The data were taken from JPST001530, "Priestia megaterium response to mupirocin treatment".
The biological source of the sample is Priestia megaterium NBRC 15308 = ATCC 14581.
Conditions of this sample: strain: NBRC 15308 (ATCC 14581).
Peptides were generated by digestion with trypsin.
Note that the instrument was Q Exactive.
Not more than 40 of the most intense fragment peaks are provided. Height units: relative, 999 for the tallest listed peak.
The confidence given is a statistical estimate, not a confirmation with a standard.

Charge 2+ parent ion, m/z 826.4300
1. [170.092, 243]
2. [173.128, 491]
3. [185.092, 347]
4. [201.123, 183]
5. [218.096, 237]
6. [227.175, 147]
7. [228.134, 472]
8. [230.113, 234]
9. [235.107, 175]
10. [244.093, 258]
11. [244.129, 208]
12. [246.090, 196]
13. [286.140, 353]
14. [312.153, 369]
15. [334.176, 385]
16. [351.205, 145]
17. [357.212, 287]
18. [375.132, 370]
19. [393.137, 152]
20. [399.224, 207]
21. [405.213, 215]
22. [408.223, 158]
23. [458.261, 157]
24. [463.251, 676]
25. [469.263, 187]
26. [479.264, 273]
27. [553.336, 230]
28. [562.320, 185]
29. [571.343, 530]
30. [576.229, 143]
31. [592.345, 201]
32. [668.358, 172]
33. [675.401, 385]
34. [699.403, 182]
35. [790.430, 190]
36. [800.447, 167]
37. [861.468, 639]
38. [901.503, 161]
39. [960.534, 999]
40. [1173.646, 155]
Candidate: SLYDNVVADLVSQTK
ID confidence: 0.99
Modifications: none | Formula: C72H118N18O26 | Precursor mass error: -0.6 ppm | Cleavages seen: 8 of 14 | Protein's organism: Priestia megaterium
Ion assignments: 173.128 (a2); 201.123 (b2); 286.140 (internal-VAD); 399.224 (internal-VADL); 463.251 (y4); 562.320 (y5); 576.229 (b5-NH3); 675.401 (y6); 790.430 (y7); 861.468 (y8); 960.534 (y9); 1173.646 (y11)